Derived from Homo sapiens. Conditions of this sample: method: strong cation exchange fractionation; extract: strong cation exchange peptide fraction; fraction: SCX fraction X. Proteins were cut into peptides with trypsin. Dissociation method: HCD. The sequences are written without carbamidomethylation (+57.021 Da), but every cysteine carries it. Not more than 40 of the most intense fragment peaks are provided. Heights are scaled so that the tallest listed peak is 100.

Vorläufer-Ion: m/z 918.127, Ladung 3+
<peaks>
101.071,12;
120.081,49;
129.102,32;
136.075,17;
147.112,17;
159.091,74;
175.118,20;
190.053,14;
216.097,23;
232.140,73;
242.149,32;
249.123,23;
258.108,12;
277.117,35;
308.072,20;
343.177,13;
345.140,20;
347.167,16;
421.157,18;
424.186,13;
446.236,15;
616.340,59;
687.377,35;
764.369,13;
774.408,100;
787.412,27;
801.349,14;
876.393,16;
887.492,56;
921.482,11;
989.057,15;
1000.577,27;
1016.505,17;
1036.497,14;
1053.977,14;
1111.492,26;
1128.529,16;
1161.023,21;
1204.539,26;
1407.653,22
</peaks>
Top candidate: FEFTPGRDTAEGVSQELISAGLVDGR picked at isotope +1 (90%)
Modifications: none; Calculated mass: 2750.3511 Da; Protein match: Serine/threonine-protein kinase OSR1 (OXSR1, O95747); Protein positions: 452-477; Species: Homo sapiens; Neutral mass: 2751.359 Da (M+1 peak)
Ion assignments: y8 774.408, y2 232.140, y6 616.340, y9 887.492, immonium F 120.081, b2 277.117, y7 687.377, internal AGL 242.149, y10 1000.577, a2 249.123, internal SQ 216.097, b13 1407.653, internal SQE 345.140, y1 175.118, b16++ 876.393, y3 347.167, y4 446.236, b3 424.186, internal QE 258.108, immonium Q 101.071